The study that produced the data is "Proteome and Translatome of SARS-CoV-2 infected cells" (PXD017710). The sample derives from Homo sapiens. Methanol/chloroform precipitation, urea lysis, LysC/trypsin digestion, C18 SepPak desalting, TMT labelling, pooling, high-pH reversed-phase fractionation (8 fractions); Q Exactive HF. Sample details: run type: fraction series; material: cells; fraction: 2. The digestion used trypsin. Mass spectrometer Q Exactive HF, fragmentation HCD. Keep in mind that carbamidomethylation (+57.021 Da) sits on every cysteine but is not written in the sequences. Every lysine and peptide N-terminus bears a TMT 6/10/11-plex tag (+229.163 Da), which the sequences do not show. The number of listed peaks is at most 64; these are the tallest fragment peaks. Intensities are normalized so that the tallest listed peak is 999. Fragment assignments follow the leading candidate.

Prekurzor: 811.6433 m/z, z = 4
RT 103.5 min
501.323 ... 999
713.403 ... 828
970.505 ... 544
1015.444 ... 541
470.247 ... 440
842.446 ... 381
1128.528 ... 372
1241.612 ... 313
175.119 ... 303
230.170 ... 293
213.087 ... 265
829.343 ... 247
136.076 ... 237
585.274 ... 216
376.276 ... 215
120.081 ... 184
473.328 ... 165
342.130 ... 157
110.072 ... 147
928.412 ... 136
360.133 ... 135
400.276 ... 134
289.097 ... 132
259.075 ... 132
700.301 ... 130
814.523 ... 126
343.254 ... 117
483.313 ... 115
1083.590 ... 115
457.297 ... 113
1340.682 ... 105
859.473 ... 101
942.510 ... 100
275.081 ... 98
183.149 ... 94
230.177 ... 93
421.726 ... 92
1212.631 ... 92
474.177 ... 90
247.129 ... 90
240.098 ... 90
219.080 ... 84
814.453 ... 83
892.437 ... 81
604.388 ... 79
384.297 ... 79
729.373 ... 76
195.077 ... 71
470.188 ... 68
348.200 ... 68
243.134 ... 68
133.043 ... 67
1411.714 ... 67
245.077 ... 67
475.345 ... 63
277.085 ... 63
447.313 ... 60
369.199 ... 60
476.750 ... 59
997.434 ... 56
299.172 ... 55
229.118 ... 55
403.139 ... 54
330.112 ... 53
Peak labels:
175.119	y1 +R
369.199	y3 +GH
470.247	y4 +T
585.274	y5 +D
700.301	y6 +D
829.343	y7 +E
928.412	y8 +V
1015.444	y9 +S
1128.528	y10 +L
1241.612	y11 +I
1340.682	y12 +V
1411.714	y13 +A
343.254	b1 +L
400.276	b2 +G
501.323	b3 +T
713.403	b5 +PD
842.446	b6 +E
970.505	b7 +Q
1083.590	b8 +L
1212.631	b9 +E
997.434	y9-H2O
483.313	b3-H2O
473.328	a3
814.453	a6
942.510	a7
213.087	internal PD
219.080	internal M(+15.99)A
229.118	internal VE
243.134	internal LE
245.077	internal DE
259.075	internal EM(+15.99)-H2O
275.081	internal NC
277.085	internal EM(+15.99)
289.097	internal CQ
299.172	internal QAV
342.130	internal PDE
360.133	internal CQA
403.139	internal NCQ
470.188	internal PDEQ
474.177	internal ANCQ
110.072	immonium H
133.043	immonium C(cam)
230.170	intact tag
ID: LGTPDEQLEM(+15.99)ANCQAVILSVEDDTGHR, probability 0.99
Modifications: oxidation on M10 | Elemental formula: C131[13C]4H220N37[15N]O50S2 | Calculated mass: 3242.5386 Da | Bonds covered: 20 of 26 | Source protein: Stalled ribosome sensor GCN1 (GCN1, Q92616) | Organism: Homo sapiens | Observed mass: 3242.544 Da | Stretches of unproven order: P4-D5, M10-Q14, G25-H26